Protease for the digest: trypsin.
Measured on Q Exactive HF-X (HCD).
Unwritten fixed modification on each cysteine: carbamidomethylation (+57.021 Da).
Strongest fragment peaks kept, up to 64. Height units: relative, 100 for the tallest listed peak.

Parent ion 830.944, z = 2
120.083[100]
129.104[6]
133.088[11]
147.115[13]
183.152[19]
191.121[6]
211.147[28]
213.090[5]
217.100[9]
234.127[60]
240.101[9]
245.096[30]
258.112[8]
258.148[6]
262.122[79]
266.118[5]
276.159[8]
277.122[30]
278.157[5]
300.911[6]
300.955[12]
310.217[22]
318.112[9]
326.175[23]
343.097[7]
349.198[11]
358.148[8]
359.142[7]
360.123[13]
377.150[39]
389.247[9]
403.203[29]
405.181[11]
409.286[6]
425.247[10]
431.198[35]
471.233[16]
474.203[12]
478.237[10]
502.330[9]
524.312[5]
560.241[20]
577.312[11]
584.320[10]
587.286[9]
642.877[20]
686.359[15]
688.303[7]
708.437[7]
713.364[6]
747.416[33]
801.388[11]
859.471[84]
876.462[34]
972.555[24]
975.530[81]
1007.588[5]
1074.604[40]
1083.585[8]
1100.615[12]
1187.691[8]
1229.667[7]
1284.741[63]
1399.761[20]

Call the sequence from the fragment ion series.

The precursor, m/z 830.944 with charge state 2+, has neutral mass 1659.873 Da.

y ladder, read from the C-terminal end, beginning with water plus a proton (19.018):
y1 147.115: +128.097 = K
y2 278.157: +131.042 = M
y3 349.198: +71.041 = A
y4 478.237: +129.039 = E
y5 577.312: +99.075 = V
y7 747.416: +170.104 = a gap (could be A + V, or G + L/I, in either order)
y8 876.462: +129.046 = E
y9 975.530: +99.068 = V
y10 1074.604: +99.074 = V
y11 1187.691: +113.087 = L/I
y12 1284.741: +97.050 = P
y13 1399.761: +115.020 = D
The last y ion falls 261.12 short of MH+, which corresponds to a gap (could be F + N, in either order)

Beginning at a proton (1.007), read the b ions from the N-terminus:
b2 262.122: +261.115 = a gap (could be F + N, in either order)
b3 377.150: +115.028 = D
b4 474.203: +97.053 = P
b5 587.286: +113.083 = L/I
b6 686.359: +99.073 = V

Putting the steps together: <gap 261.115>DPLVVE<gap 170.104>VEAMK. This is not a full sequence. L = Leu or Ile.

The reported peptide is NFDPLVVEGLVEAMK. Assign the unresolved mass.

261.115 Da is NF, whose residues add up to 261.111.
170.104 Da is GL, whose residues add up to 170.106.
Total: 1659.854 Da calculated, 1659.873 Da from the precursor.

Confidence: almost certain
Identified fragments: 120.083 [Imm-F], 975.530 [y9], 262.122 [b2], 1284.741 [y12], 234.127 [a2], 1074.604 [y10], 377.150 [b3], 431.198 [internal-VEAM], 876.462 [y8], 747.416 [y7], 245.096 [b2-17], 211.147 [internal-PL], 326.175 [internal-DPL], 310.217 [internal-PLV], 642.877 [y12(2+)], 1399.761 [y13], 183.152 [internal-PL-28], 686.359 [b6], 360.123 [b3-17], 147.115 [y1], 474.203 [b4], 349.198 [y3], 577.312 [y5], 478.237 [y4], 425.247 [internal-DPLV], 587.286 [b5], 1187.691 [y11], 359.142 [b3-18], 409.286 [internal-PLVV], 129.104 [y1-18], 213.090 [internal-DP], 278.157 [y2]